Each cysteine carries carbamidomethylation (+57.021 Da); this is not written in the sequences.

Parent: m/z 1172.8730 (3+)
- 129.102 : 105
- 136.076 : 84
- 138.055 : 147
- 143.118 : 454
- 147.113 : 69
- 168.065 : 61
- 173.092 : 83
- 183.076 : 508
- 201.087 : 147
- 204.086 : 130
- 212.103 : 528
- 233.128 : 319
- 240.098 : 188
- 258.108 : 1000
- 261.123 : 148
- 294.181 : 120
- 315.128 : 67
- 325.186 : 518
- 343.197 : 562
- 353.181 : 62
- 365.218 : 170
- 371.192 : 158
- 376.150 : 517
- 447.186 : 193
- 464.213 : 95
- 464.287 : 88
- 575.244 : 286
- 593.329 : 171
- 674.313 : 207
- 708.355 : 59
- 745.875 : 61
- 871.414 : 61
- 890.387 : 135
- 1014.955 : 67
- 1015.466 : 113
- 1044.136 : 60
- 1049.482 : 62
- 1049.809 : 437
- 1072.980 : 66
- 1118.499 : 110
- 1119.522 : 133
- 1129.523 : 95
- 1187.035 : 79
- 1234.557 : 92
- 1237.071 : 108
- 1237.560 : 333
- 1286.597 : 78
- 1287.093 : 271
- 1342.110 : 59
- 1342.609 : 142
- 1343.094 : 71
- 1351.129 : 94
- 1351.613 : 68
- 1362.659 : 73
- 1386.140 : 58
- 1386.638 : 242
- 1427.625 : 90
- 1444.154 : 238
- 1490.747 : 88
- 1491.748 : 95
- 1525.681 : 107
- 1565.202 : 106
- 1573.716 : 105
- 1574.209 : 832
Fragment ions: b3 258.11, a4 343.20, PYD internal 376.15, b2-H2O 183.08, PYDAQ internal 575.24, PYDAQV internal 674.31, PYDA internal 447.19, b3-H2O 240.10, y5 593.33, y3 365.22, b4 371.19, b2 201.09, y22-NH3²⁺+i 1342.61, y9 1119.52, y2 294.18, y20²⁺ 1237.07, y26-NH3²⁺ 1565.20, y26²⁺ 1573.72, y1-H2O 129.10, y12+i 1491.75, y10 1234.56, y12 1490.75, y4 464.29, imm Y 136.08, a2 173.09, y21²⁺ 1286.60, y11 1362.66, y1 147.11, DAQ internal 315.13, y16²⁺ 1014.96, b4-H2O 353.18, y12²⁺ 745.88, y7 871.41, y6 708.36, y22-NH3²⁺ 1342.11, y23²⁺ 1386.14
Candidate: EAGIPYDAQVTDIDYMEDKKDFTYDEVAFK (prob. 0.99)
Explained intensity: 51%
Backbone bonds with an ion: 18 of 29
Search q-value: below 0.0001
Protein: Sucrase-isomaltase, intestinal (Sis, F8VQM5)

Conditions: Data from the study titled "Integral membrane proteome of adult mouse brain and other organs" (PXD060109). The biological material was derived from Mus musculus. Membrane preparations extracted with 100 mM Na2CO3 pH 11, pellets solubilized in ComplexioLyte91, short SDS-PAGE, in-gel tryptic digestion; nanoLC C18 reversed-phase, LTQ Orbitrap XL (also Q Exactive HF-X), label-free quantification. Conditions of this sample: genotype: wild type; material: intestine; extract: integral membrane fraction (carbonate-extracted); time: adult. Proteins were cut into peptides with trypsin.